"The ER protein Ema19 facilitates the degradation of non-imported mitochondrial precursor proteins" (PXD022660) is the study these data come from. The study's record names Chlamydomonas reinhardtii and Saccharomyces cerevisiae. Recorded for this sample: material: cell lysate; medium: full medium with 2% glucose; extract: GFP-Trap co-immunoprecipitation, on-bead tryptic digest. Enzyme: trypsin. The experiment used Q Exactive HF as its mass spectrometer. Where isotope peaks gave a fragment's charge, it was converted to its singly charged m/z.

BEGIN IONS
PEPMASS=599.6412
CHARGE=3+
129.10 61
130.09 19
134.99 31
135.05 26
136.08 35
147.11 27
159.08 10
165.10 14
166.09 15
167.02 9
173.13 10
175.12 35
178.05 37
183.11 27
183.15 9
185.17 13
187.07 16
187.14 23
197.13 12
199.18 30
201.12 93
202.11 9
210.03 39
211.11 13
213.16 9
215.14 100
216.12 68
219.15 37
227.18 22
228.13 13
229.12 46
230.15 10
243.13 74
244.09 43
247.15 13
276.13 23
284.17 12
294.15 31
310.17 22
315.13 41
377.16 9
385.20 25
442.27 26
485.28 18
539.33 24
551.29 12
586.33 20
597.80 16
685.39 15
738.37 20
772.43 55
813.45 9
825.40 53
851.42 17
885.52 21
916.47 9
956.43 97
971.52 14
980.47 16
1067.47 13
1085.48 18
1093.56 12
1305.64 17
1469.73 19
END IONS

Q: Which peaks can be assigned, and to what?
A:
147.11 → y(1) +K
294.15 → y(2) +M(+15.99)
851.42 → y(7)
980.47 → y(8) +E
597.80 → y(10)^2+ +TL
1469.73 → y(12) +FQ
229.12 → b(2) +EV
129.10 → y(1)-H2O
130.09 → y(1)-NH3
230.15 → y(2)-CH4SO
276.13 → y(2)-H2O
916.47 → y(8)-CH4SO
1305.64 → y(11)-NH3
211.11 → b(2)-H2O
310.17 → b(3)-H2O
201.12 → a(2)

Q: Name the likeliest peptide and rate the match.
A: EVVFQTLESNLKDM(+15.99)K (prob. 99%)

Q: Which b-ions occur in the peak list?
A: b2.